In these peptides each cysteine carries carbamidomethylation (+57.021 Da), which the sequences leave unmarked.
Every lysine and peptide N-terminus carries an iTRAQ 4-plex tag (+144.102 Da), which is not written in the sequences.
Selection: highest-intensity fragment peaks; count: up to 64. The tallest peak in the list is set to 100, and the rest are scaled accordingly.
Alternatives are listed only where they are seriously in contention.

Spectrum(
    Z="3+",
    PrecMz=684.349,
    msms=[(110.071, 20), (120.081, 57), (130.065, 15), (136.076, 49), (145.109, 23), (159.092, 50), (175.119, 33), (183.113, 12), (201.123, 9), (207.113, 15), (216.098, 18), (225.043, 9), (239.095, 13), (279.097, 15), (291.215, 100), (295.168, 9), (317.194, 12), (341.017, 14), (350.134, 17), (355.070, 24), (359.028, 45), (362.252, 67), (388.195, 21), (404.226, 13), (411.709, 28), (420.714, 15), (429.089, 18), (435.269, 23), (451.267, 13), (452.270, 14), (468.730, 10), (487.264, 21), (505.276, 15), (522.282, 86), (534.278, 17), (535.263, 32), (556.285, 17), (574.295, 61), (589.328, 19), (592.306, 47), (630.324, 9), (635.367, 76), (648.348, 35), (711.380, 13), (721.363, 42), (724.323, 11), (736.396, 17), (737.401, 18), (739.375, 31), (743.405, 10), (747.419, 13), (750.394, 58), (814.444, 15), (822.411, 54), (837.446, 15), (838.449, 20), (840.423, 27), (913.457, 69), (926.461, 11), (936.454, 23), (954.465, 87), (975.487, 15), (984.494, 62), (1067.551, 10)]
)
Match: TASTSFTNIAYDLCAK (high)
Theoretical neutral mass: 2050.0285 Da
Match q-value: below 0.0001
From protein: Heparan sulfate 2-O-sulfotransferase 1 (Hs2st1, Q8R3H7)
Interpreted peaks:
- 120.08: immonium F
- 136.08: immonium Y
- 145.11: whole tag
- 216.10: TN internal
- 279.10: YD internal
- 291.22: y1+
- 317.19: b2+
- 350.13: AYD internal
- 362.25: y2+
- 404.23: b3+
- 487.26: b4-H2O+
- 505.28: b4+
- 522.28: y3+
- 574.30: b5-H2O+
- 592.31: b5+
- 635.37: y4+
- 711.38: a6+
- 721.36: b6-H2O+
- 739.38: b6+
- 750.39: y5+
- 822.41: b7-H2O+
- 840.42: b7+
- 913.46: y6+
- 936.45: b8-H2O+
- 954.47: b8+
- 984.49: y7+
- 1067.55: b9+

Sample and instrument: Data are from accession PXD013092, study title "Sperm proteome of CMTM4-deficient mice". Sample origin: Mus musculus. The sample: material: sperm; itraq mix: Cmtm4 knockout and wild type. Protein digestion was performed with trypsin. The experiment used Q Exactive as its mass spectrometer.